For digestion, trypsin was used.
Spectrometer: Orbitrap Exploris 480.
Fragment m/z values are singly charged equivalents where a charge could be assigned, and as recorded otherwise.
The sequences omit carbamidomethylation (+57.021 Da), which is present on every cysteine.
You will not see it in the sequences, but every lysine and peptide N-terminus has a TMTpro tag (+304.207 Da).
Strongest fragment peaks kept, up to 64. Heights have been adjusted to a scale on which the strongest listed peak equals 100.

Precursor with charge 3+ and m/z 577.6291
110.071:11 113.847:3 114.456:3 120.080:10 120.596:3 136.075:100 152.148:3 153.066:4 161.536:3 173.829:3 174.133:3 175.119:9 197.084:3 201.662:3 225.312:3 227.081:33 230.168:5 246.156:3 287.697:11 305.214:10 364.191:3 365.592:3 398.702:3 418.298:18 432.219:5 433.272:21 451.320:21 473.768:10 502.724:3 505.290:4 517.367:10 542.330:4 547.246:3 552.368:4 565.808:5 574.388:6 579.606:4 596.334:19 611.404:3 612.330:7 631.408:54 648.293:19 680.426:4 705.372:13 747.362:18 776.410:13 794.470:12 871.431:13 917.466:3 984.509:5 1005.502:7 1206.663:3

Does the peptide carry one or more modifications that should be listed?
Negative.

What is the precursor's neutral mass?
1729.865 Da, obtained as 3 × (m/z − 1.00728).

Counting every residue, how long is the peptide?
Number of residues: 12.

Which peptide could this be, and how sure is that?
#1 QYMSGLVTDQER [confident]

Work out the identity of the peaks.
136.075 [immonium Y], 175.119 [y1], 305.214 [tag ion], 432.219 [y3], 433.272 [b1], 547.246 [y4], 596.334 [b2], 648.293 [y5], 747.362 [y6], 871.431 [b5], 917.466 [y8], 984.509 [b6]